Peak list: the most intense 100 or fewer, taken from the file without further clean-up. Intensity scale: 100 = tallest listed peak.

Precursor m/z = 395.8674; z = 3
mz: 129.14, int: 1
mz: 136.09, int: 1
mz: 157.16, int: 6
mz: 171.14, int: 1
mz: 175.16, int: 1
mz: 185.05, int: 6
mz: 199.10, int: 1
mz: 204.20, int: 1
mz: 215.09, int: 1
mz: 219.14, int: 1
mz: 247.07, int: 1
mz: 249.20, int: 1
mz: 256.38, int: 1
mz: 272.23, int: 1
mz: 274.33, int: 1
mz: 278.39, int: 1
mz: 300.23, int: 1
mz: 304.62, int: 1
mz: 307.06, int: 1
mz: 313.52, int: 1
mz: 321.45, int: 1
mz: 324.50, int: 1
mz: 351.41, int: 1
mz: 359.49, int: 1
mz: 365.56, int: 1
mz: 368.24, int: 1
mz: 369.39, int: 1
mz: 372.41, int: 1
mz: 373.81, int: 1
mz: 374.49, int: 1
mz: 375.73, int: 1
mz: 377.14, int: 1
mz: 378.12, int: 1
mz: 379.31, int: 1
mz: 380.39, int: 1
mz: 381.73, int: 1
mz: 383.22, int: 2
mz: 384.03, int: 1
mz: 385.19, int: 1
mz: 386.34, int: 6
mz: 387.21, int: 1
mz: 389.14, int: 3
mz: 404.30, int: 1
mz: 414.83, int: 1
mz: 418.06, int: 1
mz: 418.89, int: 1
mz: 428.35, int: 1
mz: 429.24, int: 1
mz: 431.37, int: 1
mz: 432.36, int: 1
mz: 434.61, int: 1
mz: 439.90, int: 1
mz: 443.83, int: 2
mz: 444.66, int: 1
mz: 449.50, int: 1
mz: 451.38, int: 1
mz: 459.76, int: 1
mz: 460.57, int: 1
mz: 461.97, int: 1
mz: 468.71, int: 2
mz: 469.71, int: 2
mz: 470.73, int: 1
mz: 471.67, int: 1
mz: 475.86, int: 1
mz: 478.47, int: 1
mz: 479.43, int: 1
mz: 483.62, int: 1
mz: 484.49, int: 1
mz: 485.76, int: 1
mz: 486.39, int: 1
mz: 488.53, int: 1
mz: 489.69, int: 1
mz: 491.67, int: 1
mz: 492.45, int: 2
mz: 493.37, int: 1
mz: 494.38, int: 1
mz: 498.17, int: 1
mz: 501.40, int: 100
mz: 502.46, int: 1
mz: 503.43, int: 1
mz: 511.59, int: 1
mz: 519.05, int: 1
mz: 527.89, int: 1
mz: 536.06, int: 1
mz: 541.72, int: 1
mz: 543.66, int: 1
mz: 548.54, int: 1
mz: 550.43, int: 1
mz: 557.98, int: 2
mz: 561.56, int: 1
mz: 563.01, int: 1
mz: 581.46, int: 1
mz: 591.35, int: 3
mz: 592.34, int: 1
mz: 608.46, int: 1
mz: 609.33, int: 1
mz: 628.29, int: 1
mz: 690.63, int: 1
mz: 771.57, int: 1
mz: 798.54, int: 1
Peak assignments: [(386.34, "y7++"), (443.83, "y8++ +D"), (501.40, "y9++ +D"), (557.98, "y10++ +I"), (185.05, "b2 +AI"), (591.35, "y6-NH3"), (157.16, "a2"), (592.34, "y6-NH3 isotope")]
Proposed peptides: {"AIDDYPHAVGK": "99%"}
PTMs: none | Theoretical neutral mass: 1184.5826 Da | Matched intensity: 74% | Backbone bonds with an ion: 4 of 10 | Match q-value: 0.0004

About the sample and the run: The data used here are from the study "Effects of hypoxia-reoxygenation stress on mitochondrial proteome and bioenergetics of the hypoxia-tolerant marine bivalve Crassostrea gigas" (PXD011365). The origin of the sample is Magallana gigas. Experimental condition: material: gill mitochondria. The protein sample was treated with trypsin for digestion. Fragmentation technique: CID. Low-resolution MS/MS; allow 0.5 m/z on fragment masses.